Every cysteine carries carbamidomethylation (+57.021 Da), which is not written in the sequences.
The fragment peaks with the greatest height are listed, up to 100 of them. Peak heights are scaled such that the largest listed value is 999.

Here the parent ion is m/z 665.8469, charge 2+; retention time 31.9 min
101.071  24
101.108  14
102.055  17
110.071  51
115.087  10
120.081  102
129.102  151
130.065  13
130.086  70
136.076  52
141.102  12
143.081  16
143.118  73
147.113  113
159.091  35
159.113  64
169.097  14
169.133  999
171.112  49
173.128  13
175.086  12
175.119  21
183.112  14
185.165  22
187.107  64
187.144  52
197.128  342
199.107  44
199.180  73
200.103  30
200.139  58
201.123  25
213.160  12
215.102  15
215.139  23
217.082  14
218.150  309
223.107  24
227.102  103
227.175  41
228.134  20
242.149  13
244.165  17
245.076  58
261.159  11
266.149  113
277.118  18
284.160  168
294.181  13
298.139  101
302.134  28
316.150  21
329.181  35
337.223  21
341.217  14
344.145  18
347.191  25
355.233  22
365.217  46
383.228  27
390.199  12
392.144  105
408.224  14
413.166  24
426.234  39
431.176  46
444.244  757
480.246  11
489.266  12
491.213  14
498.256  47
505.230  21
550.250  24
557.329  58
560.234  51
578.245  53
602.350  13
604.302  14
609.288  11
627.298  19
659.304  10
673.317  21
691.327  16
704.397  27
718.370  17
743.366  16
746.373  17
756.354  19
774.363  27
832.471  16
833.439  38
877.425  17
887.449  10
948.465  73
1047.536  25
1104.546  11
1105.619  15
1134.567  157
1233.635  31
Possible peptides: {"PVSVDEFIPEAK": "99%"}
Precursor mass error: -1.8 ppm | Bond coverage: 11 of 11 | From protein: Probable butyrate kinase (buk, B5Y8N0) | Location: 138-149 | Peptide ends: one end was not made by the enzyme | Stretches of unproven order: none
Fragment annotation:
  101.108 Imm-K
  102.055 Imm-E
  120.081 Imm-F
  129.102 y1-H2O
  130.086 y1-NH3
  147.113 y1
  159.113 int(VS-CO)
  169.097 int(VS-H2O)
  169.133 a2
  187.107 int(VS)
  197.128 b2
  199.107 int(PE-CO)
  200.139 y2-H2O
  201.123 y2-NH3
  215.102 int(VD)
  217.082 int(DE-CO)
  218.150 y2
  227.102 int(PE)
  245.076 int(DE)
  261.159 int(FI)
  266.149 b3-H2O
  277.118 int(EF)
  284.160 b3
  298.139 int(PEA)
  302.134 int(SVD)
  329.181 y3-H2O
  344.145 int(VDE)
  347.191 y3
  355.233 a4
  365.217 b4-H2O
  383.228 b4
  390.199 int(EFI)
  392.144 int(DEF)
  426.234 y4-H2O
  431.176 int(SVDE)
  444.244 y4
  480.246 b5-H2O
  491.213 int(VDEF)
  498.256 b5
  505.230 int(DEFI)
  557.329 y5
  609.288 b6-H2O
  627.298 b6
  704.397 y6
  746.373 a7
  756.354 b7-H2O
  774.363 b7
  833.439 y7
  887.449 b8
  948.465 y8
  1047.536 y9
  1134.567 y10
  1233.635 y11

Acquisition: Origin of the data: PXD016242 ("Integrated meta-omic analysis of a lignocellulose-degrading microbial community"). The peptides come from proteins digested with trypsin. Instrument: Q Exactive; fragmentation: HCD.